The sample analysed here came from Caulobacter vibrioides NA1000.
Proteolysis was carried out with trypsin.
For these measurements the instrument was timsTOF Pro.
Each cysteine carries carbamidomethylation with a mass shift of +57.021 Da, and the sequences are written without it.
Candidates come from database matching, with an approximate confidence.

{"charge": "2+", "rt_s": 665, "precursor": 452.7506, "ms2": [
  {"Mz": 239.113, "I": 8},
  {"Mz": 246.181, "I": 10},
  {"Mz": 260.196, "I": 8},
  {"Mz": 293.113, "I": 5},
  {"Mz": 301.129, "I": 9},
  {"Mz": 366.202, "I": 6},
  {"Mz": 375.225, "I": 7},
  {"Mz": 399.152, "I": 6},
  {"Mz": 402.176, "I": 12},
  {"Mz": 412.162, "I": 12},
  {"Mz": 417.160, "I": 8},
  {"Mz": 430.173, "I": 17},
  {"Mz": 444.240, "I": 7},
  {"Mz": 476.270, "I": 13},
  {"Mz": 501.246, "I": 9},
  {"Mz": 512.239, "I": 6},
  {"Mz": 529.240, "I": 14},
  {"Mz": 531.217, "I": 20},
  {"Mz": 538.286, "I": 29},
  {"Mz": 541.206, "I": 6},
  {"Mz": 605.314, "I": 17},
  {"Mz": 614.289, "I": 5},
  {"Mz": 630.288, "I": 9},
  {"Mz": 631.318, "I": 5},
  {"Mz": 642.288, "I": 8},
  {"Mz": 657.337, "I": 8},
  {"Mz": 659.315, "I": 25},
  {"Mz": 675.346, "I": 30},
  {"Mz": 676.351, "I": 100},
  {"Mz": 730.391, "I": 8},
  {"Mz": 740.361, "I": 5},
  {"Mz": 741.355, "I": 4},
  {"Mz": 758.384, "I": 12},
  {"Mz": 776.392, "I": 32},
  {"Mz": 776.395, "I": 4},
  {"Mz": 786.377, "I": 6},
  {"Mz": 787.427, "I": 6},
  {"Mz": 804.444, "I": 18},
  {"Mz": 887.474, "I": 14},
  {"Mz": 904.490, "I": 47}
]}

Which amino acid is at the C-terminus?
The residue is lysine (K).

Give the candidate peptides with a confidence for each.
#1 KTHYEVK | 0.90

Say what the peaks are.
246.181 (y2+); 375.225 (y3+); 402.176 (int THY); 412.162 (int HYE-H2O); 430.173 (int HYE); 529.240 (int HYEV); 531.217 (int THYE); 538.286 (y4+); 631.318 (a5+); 642.288 (b5-NH3+); 657.337 (y5-H2O+); 659.315 (b5+); 675.346 (y5+); 730.391 (a6+); 741.355 (b6-NH3+); 758.384 (b6+); 776.395 (y6+); 904.490 (p+)
Likely interfering peptide: TKAESELK/2 at m/z 453.25, with 260.196 (y2+); 476.270 (y4+); 605.314 (y5+); 676.351 (y6+); 804.444 (y7+)